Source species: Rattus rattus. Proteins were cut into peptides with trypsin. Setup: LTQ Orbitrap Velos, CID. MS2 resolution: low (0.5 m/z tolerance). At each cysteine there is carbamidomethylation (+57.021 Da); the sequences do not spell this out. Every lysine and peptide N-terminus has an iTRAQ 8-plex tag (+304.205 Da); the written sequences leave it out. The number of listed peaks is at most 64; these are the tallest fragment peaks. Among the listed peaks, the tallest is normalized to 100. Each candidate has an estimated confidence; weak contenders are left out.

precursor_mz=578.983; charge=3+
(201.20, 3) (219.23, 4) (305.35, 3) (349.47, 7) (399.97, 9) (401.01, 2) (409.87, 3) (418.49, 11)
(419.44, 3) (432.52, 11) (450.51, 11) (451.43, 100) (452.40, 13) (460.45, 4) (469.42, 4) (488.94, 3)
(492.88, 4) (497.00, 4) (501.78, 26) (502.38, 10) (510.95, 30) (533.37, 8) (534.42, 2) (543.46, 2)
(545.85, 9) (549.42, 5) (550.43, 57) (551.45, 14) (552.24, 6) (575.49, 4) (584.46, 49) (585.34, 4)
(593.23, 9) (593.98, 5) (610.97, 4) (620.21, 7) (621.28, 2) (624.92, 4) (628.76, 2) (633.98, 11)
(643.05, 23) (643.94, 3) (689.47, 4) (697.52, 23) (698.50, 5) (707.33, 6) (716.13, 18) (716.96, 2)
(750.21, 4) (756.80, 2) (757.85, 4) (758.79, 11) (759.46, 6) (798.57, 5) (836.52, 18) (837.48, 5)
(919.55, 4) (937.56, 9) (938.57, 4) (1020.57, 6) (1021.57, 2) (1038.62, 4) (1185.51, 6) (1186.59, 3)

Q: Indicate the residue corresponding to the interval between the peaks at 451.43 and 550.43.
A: The spacing comes out at 99.00. That corresponds to valine (V), residue mass 99.07.

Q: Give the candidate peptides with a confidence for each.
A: LDSSETTM(ox)VK (confident, 99%)

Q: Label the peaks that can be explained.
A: y4^2 399.97, b5-18^2 409.87, b1 418.49, b1 iso1 419.44, y5^2 450.51, y1 451.43, y1 iso1 452.40, b6^2 469.42, b7-18^2 510.95, b2 533.37, b2 iso1 534.42, y2 550.43, y2 iso1 551.45, b8-18^2 584.46, b9-18^2 633.98, b9^2 643.05, b4-18 689.47, y3 697.52, y3 iso1 698.50, y4 798.57, b5 836.52, b5 iso1 837.48, b6-18 919.55, b6 937.56, b6 iso1 938.57, b7-18 1020.57, b7-18 iso1 1021.57, b7 1038.62

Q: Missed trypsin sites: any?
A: None were missed.